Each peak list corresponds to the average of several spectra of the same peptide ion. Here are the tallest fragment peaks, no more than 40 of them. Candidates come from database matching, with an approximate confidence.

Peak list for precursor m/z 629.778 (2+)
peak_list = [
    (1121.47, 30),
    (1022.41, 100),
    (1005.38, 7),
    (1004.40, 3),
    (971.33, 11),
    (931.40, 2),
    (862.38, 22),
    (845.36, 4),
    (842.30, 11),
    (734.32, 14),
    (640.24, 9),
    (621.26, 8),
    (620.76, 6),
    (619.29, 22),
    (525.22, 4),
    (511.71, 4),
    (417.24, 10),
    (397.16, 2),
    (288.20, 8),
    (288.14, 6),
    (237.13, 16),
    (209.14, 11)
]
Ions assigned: 288.20 -> y2 +LR, 417.24 -> y3 +E, 619.29 -> y5 +SD, 734.32 -> y6 +D, 862.38 -> y7 +Q, 1022.41 -> y8 +C[+57.0215], 511.71 -> y8(2+), 1121.47 -> y9 +V, 237.13 -> b2 +HV, 397.16 -> b3 +C[+57.0215], 525.22 -> b4 +Q, 640.24 -> b5 +D, 842.30 -> b7 +SD, 971.33 -> b8 +E, 845.36 -> y7-NH3, 1004.40 -> y8-H2O, 1005.38 -> y8-NH3, 209.14 -> a2, 620.76 -> prec-H2O(2+), 621.26 -> prec-NH3(2+)
Suggested sequence: HVC[+57.0215]QDSDELR
Estimated probability: 99%
Formula: C49H79N17O20S
Intensity explained: 97%
Cleavages seen: 7 of 9
Order not fixed by the main ion series: S6-D7, L9-R10

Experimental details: Source organism: Zea mays. For these spectra the fragmentation method was CID.